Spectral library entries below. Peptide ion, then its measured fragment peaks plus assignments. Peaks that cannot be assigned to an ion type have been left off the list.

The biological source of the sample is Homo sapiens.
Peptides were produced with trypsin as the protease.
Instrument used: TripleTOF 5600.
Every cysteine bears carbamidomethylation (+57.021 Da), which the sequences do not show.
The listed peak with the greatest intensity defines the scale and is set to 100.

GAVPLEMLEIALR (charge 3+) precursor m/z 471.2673
288.199[24] y2,
359.242[55] y3,
455.300[8] y4-NH3,
583.346[25] y5-H2O,
601.367[100] y5,
698.367[20] b7,
714.459[21] y6,
845.483[28] y7,
974.536[68] y8,
1087.633[20] y9
Certainty: 0.99

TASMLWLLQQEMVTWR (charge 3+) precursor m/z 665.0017
86.096[66] imm L/I,
159.094[17] imm W,
173.090[16] b2,
175.115[25] y1,
242.110[33] b3-H2O,
242.150[19] int LQ,
300.168[35] int LW,
462.243[100] y3,
466.233[25] y7-H2O^2,
530.260[35] y8-H2O^2,
561.313[25] y4,
690.319[33] b6,
821.389[74] y6,
931.461[37] y7-H2O,
949.443[69] y7,
1060.494[58] y8-NH3,
1077.518[41] y8,
1190.610[62] y9,
1286.659[19] y10-NH3,
1303.700[19] y10
Certainty: 0.99

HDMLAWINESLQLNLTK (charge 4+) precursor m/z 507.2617
86.095[34] imm L/I,
110.072[15] imm H,
226.084[13] int NE-H2O,
244.094[25] int NE,
248.163[36] y2,
253.090[63] b2,
258.125[11] int AW,
361.246[18] y3,
384.134[44] b3,
458.256[16] y4-NH3,
475.294[33] y4,
497.209[47] b4,
568.255[100] b5,
588.366[45] y5,
699.398[50] y6-NH3,
716.444[27] y6,
754.326[89] b6,
829.514[22] y7,
867.422[31] b7,
916.536[26] y8,
1045.605[11] y9,
1159.629[20] y10,
1180.526[23] b10-NH3
Certainty: 0.99